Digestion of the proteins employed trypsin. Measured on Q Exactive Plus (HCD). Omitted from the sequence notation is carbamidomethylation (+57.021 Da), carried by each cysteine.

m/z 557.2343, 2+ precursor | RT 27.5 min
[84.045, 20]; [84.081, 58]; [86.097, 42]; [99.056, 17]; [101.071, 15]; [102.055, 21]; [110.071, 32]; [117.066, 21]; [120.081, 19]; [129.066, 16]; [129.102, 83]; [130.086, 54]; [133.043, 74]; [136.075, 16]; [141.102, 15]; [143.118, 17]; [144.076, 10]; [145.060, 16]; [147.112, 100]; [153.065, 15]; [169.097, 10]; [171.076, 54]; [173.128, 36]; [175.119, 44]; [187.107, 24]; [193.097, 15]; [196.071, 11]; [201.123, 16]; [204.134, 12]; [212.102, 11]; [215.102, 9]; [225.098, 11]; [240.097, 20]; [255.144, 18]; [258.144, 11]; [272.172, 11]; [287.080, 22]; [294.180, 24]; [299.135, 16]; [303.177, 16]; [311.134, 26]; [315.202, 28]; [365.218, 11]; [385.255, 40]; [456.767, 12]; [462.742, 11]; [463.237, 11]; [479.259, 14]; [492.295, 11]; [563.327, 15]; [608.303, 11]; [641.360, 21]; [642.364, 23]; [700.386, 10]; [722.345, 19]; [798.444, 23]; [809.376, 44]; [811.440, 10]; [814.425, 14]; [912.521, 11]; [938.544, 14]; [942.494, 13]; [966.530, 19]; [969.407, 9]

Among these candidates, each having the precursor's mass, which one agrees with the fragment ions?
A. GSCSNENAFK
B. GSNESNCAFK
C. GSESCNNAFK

A fits best.

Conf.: 0.99
Fragment assignments: y1+ 147.112, y2+ 294.180, y3+ 365.218, y4+ 479.259, y5+ 608.303, y6+ 722.345, y7+ 809.376, y8+ 969.407, b2+ 145.060, y1-H2O+ 129.102, y1-NH3+ 130.086, b3-H2O+ 287.080, a2+ 117.066, imm. E-H2O 84.045, imm. K-NH3 84.081, imm. E 102.055, imm. F 120.081, imm. C(cam) 133.043